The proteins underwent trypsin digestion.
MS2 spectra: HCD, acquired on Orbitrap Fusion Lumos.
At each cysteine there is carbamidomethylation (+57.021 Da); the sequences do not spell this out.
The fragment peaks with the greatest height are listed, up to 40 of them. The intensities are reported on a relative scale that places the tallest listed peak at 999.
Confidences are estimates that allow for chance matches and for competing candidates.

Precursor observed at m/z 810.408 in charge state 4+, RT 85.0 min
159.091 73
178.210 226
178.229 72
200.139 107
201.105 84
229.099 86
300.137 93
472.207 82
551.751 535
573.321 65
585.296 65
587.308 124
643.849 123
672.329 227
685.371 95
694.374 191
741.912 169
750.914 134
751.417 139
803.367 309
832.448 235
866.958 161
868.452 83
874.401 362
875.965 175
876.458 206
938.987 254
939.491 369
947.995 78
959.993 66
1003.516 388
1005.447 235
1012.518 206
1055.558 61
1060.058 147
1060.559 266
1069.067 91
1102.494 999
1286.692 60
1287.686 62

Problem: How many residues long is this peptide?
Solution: 28 residues in total.

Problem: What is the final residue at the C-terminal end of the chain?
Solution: R (arginine).

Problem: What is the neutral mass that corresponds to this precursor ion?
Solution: With 1.00728 as the proton mass, (m/z − 1.00728) × 4 = 3237.603 Da.

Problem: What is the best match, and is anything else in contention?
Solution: NIGSNRPLSPHITIYSWSLPMAMSICHR (very strong, 99%)

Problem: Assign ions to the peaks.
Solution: immonium W 159.091; a2 200.139; internal-PM-28 201.105; internal-PM 229.099; internal-PMA 300.137; y3 472.207; y9(2+) 551.751; y4 585.296; b11(2+) 587.308; b12(2+) 643.849; y5 672.329; b13-18(2+) 685.371; b13(2+) 694.374; b14-18(2+) 741.912; b14(2+) 750.914; b14(2+) isotope 751.417; y6 803.367; b15(2+) 832.448; b16-18(2+) 866.958; y7 874.401; b16(2+) 875.965; b9 939.491; b17-18(2+) 959.993; b18-18(2+) 1003.516; y8 1005.447; b18(2+) 1012.518; b19-18(2+) 1060.058; b19-17(2+) 1060.559; b19(2+) 1069.067; y9 1102.494; b12 1286.692; b12 isotope 1287.686

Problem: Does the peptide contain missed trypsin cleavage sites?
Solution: Count: 0.

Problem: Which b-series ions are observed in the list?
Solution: b9, b11, b12, b13, b14, b15, b16, b18 and b19.

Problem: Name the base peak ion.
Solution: Ion: y9. m/z: 1102.494. Corresponds to the last 9 residues (PMAMSICHR), charge 1+.

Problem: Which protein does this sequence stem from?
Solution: Succinate dehydrogenase cytochrome b560 subunit, mitochondrial (SDHC, Q99643), residues 45 to 72.